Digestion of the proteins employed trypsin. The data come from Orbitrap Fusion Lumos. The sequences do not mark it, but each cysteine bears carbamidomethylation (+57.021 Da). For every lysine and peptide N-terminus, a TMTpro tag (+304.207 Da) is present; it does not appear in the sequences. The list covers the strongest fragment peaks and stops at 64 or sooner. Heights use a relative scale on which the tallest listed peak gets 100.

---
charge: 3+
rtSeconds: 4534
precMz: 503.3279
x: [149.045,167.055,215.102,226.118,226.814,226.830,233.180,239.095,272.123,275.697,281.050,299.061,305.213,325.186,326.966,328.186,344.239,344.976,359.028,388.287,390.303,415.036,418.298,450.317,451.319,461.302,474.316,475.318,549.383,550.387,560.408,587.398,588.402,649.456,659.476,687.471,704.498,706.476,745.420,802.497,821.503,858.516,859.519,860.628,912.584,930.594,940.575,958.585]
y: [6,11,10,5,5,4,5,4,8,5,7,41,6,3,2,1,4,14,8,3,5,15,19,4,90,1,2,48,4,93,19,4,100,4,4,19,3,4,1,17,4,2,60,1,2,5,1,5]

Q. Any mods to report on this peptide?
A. No, none.

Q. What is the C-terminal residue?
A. K (lysine).

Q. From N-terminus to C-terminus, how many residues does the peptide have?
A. 9 residues in total.

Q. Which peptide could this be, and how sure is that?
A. IGLVDGVVK [confident]

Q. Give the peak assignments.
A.
  588.402 b3
  550.387 y2
  451.319 y1
  859.519 b6
  475.318 b2
  560.408 a3
  687.471 b4
  418.298 b1
  802.497 b5
  215.102 internal VD
  272.123 internal VDG
  305.213 tag ion
  958.585 b7
  275.697 y2++
  390.303 a1
  930.594 a7
  706.476 y4
  821.503 y5
  649.456 y3
  659.476 a4
  328.186 internal LVD
  940.575 b7-H2O

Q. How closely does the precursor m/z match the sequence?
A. theoretical_mz=503.3283; error=-0.8 ppm.

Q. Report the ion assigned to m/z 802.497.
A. The peak at m/z 802.497 is b5: the first 5 residues (IGLVD), charge 1+.

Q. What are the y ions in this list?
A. y1, y2, y3, y4 and y5.